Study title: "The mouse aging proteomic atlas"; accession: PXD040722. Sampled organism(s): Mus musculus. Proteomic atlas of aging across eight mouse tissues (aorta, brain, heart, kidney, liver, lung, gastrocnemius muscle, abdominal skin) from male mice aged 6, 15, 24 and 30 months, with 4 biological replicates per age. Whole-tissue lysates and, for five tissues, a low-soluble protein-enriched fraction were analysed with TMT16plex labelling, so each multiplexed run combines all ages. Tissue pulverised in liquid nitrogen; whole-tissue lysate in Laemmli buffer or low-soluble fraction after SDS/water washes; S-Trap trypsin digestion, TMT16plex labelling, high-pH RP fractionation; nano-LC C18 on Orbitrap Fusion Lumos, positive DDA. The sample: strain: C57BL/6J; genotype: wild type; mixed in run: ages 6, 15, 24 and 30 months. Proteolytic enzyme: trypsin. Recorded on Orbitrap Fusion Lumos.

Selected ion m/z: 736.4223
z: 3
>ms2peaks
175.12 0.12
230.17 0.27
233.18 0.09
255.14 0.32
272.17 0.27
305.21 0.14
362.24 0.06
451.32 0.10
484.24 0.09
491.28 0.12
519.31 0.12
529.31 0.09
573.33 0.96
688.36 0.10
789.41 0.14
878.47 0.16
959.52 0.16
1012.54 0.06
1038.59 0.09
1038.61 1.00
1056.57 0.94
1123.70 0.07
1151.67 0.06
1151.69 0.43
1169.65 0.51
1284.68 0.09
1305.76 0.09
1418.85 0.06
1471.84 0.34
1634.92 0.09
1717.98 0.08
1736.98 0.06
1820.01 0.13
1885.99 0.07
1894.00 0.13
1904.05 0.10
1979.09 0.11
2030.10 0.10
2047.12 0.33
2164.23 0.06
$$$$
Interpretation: [+304.2071]-GEK[+304.2071]DIPGLTDTTVPR
Assignment confidence: 99%
Also possible: nothing close
PTMs: a TMTpro tag on the N-terminus and a TMTpro tag on K3
Chemical formula: C84[13C]14H165N21[15N]4O31
Monoisotopic mass: 2206.2454 Da
Precursor error: -0.2 ppm
Intensity explained: 71%
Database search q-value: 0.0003
Species: Mus musculus
Precursor neutral mass: 2206.245 Da
Residues the ladder does not order: T11-V13
What each peak is: [(175.12, "y(1)"), (272.17, "y(2)"), (573.33, "y(5)"), (688.36, "y(6)"), (789.41, "y(7)"), (959.52, "y(9)"), (1056.57, "y(10)"), (1169.65, "y(11)"), (1284.68, "y(12)"), (362.24, "b(1)"), (491.28, "b(2)"), (1038.61, "b(4)"), (1151.69, "b(5)"), (1305.76, "b(7)"), (1418.85, "b(8)"), (1634.92, "b(10)"), (255.14, "y(2)-17"), (1820.01, "b(12)-17"), (1123.70, "a(5)"), (484.24, "int. PGLTD"), (305.21, "intact tag")]